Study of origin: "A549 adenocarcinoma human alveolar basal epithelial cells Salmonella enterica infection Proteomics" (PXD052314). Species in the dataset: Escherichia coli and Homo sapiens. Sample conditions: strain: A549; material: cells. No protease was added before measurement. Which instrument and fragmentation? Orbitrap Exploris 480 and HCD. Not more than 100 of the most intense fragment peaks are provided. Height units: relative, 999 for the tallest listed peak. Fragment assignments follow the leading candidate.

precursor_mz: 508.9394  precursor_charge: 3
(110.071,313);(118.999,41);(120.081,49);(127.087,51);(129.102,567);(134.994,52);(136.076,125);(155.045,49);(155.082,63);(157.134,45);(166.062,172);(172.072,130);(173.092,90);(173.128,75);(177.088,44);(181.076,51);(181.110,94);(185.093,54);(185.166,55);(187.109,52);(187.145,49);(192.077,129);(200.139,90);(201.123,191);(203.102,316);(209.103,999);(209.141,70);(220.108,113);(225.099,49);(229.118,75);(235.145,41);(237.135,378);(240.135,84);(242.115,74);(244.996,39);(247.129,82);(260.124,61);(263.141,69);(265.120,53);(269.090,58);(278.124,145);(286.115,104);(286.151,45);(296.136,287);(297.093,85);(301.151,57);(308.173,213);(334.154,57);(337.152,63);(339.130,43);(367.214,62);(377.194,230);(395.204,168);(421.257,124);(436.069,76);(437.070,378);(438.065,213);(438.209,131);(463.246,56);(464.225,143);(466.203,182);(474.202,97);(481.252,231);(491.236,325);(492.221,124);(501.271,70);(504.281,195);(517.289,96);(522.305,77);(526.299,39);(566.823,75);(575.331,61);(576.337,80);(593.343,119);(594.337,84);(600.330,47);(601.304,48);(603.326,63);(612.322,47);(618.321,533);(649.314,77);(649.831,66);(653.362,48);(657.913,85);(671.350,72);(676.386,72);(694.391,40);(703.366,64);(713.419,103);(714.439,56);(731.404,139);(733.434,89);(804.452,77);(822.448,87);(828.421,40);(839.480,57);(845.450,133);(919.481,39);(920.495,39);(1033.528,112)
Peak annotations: 203.102 (y2), 260.124 (y3), 703.366 (y7), 237.135 (b2), 308.173 (b3), 421.257 (b4), 522.305 (b5), 593.343 (b6), 694.391 (b7), 822.448 (b8), 526.299 (b10++), 185.093 (y2-H2O), 242.115 (y3-H2O), 575.331 (b6-H2O), 676.386 (b7-H2O), 517.289 (b10-H2O++), 566.823 (b11-H2O++), 209.141 (a2), 301.151 (ATQ internal), 110.071 (imm. H)
Leading candidate: VHAITATQKTVDGPS 0.99
Modified residues: none | Monoisotopic mass: 1523.7944 Da | Precursor error: +1.3 ppm | Explained intensity: 20% | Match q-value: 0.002 | Protein's organism: Homo sapiens